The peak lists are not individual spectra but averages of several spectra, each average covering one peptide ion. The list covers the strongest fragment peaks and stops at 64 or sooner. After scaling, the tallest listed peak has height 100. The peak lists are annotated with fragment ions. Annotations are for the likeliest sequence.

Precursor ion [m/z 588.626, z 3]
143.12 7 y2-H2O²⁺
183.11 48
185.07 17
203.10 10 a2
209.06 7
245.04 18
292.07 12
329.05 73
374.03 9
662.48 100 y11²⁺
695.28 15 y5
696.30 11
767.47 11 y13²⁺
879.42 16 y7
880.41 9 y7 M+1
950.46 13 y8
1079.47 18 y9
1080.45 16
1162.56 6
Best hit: ETPLPM[+15.9949]EAALNDYKR
Estimated confidence: probable
Other possibilities: none
Modifications: oxidation on M6 | Cleavages seen: 6 of 14 | Protein match: 4-hydroxy-7-methoxy-3-oxo-3,4-dihydro-2H-1,4-benzoxazin-2-yl glucoside beta-D-glucosidase 1, chloroplastic (GLU1, P49235) | Protein positions: 470-484 | Organism: Zea mays | Order taken from the database: E1-T2, P3-L4, P5-M6, A9-L10, N11-R15

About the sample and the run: Sample species: Zea mays. Fragment ions were generated by HCD. MS2 resolution: low (0.5 m/z tolerance).